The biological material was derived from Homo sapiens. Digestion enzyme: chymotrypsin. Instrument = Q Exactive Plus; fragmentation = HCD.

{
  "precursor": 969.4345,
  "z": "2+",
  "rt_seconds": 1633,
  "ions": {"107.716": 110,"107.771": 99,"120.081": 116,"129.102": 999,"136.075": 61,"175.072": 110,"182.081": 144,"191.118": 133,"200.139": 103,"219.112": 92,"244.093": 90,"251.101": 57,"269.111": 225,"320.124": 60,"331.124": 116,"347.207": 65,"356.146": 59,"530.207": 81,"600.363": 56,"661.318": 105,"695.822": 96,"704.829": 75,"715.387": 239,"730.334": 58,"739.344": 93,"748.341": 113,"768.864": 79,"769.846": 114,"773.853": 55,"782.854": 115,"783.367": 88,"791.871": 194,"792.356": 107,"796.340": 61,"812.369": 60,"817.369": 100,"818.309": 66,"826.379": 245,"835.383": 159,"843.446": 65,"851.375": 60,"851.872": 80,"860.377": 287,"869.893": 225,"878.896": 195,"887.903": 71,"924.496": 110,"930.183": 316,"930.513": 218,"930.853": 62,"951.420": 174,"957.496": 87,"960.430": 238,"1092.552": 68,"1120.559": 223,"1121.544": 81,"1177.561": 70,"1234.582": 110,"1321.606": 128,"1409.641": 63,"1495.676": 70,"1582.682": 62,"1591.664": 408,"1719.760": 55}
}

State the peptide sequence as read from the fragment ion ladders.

Neutral mass 1936.854 Da (precursor m/z 969.4345, 2+).

Start at 19.018 (water plus a proton) and follow the y series from the C-terminus:
y1 182.081: +163.063 = Y
y2 269.111: +87.030 = S
y3 356.146: +87.035 = S
y5 530.207: +174.061 = tentatively S + S
y(n) 818.309: +288.102 = a gap (could be C(+57.02) + Q, in either order)
y(n) 1591.664: +773.355 = a gap that this step does not resolve
y(n) 1719.760: +128.096 = K
Remainder from the last y ion to MH+: 218.10 = a gap (could be A + F, in either order)

b ions in order from the N-terminus, measured from a proton (1.007):
b2 219.112: +218.105 = a gap (could be A + F, in either order)
b3 347.207: +128.095 = K
b5 600.363: +253.156 = a gap (could be P + R, in either order)
b6 715.387: +115.024 = tentatively D
b7 843.446: +128.059 = Q
b(n) 957.496: +114.050 = tentatively N, or G + G
b(n) 1120.559: +163.063 = Y
b(n) 1177.561: +57.002 = G
b(n) 1234.582: +57.021 = G
b(n) 1321.606: +87.024 = S
b(n) 1495.676: +174.070 = tentatively S + S

Across the two ladders, b 1321.606 to the complement of y 530.207: 87.06 = S
Across the two ladders, b 1495.676 to the complement of y 530.207: 87.01 = S
Across the two ladders, b 1495.676 to the complement of y 356.146: 87.05 = S

Putting the steps together: [218.105]K[253.156][115.024]Q[114.050]YGGSSSSSSY. This is not a full sequence.

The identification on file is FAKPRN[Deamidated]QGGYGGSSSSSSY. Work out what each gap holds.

218.105 = FA (calculated 218.106)
253.156 = PR (calculated 253.154)
115.024 = N[Deamidated] (calculated 115.027)
114.050 = GG (calculated 114.043)
Its calculated mass is 1936.855 Da, and the precursor gives 1936.854.

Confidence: 0.98
Ion assignments: immonium F (120.081), immonium Y (136.075), internal SS (175.072), y1+ (182.081), a2+ (191.118), internal AK (200.139), b2+ (219.112), internal N[Deamidated]Q (244.093), y2-H2O+ (251.101), y2+ (269.111), b3+ (347.207), y3+ (356.146), y5+ (530.207), b5+ (600.363), b13++ (661.318), b14-H2O++ (695.822), b14++ (704.829), b6+ (715.387), b15-H2O++ (739.344), b15++ (748.341), b16-H2O++ (782.854), b16-NH3++ (783.367), b16++ (791.871), y16++ (796.340), y9+ (818.309), b17-H2O++ (826.379), b17++ (835.383), b7+ (843.446), y17-H2O++ (851.375), y17-NH3++ (851.872), y17++ (860.377), b18-H2O++ (869.893), b18++ (878.896), b9+ (957.496), prec-H2O++ (960.430), a10+ (1092.552), b10+ (1120.559), b11+ (1177.561), b12+ (1234.582), b13+ (1321.606), b15+ (1495.676), y16+ (1591.664), y17+ (1719.760)